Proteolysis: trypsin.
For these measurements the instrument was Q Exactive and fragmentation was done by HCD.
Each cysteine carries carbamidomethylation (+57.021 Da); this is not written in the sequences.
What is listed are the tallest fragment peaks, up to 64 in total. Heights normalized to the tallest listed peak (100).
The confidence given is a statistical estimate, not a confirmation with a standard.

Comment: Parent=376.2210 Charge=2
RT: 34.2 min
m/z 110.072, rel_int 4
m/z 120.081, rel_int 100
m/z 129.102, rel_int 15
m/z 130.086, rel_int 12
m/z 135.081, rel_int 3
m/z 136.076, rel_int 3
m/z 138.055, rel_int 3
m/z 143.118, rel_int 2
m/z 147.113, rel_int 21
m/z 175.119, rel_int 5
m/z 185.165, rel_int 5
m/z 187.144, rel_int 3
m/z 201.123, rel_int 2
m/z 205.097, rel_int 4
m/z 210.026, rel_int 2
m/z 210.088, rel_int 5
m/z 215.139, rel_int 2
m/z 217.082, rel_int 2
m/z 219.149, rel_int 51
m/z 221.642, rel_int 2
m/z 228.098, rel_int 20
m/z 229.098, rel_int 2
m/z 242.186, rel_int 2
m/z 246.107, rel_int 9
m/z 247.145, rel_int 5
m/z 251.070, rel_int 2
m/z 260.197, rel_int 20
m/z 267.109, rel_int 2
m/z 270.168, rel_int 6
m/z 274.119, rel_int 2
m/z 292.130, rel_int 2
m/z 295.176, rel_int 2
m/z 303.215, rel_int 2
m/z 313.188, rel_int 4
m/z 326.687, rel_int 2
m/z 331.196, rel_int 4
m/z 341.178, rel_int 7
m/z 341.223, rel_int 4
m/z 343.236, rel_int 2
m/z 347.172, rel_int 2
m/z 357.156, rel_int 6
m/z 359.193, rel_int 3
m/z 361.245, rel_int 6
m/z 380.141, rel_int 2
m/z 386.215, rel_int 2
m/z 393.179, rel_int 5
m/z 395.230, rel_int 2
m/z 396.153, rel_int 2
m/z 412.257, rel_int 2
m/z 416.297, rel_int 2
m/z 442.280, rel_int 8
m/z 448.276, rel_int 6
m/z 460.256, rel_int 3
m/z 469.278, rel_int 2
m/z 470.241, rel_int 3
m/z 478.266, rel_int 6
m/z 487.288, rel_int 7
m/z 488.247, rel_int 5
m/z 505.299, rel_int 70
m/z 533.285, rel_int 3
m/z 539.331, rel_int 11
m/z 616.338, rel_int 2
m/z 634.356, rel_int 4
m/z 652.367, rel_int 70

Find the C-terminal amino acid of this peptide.
K, that is, lysine.

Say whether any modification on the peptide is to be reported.
The answer is no.

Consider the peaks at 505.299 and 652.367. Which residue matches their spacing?
Spacing 147.068 -> phenylalanine (F), residue mass 147.068.

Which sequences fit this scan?
- VFGSTIK - 99%

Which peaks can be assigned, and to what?
120.08 (imm. F) | 129.10 (y1-H2O) | 130.09 (y1-NH3) | 147.11 (y1) | 187.14 (internal-TI-CO) | 205.10 (internal-FG) | 215.14 (internal-TI) | 219.15 (a2) | 228.10 (internal-GST-H2O) | 242.19 (y2-H2O) | 246.11 (internal-GST) | 247.15 (b2) | 260.20 (y2) | 274.12 (internal-FGS-H2O) | 292.13 (internal-FGS) | 326.69 (y6 2+) | 343.24 (y3-H2O) | 359.19 (internal-GSTI) | 361.25 (y3) | 393.18 (internal-FGST) | 448.28 (y4) | 487.29 (y5-H2O) | 505.30 (y5) | 634.36 (y6-H2O) | 652.37 (y6)

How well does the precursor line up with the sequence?
The expected m/z is 376.2211, making the error -0.2 ppm.

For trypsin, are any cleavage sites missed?
No, none.

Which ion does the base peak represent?
The identity of the m/z 120.081 peak is imm. F: the immonium ion of phenylalanine.

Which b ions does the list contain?
b2.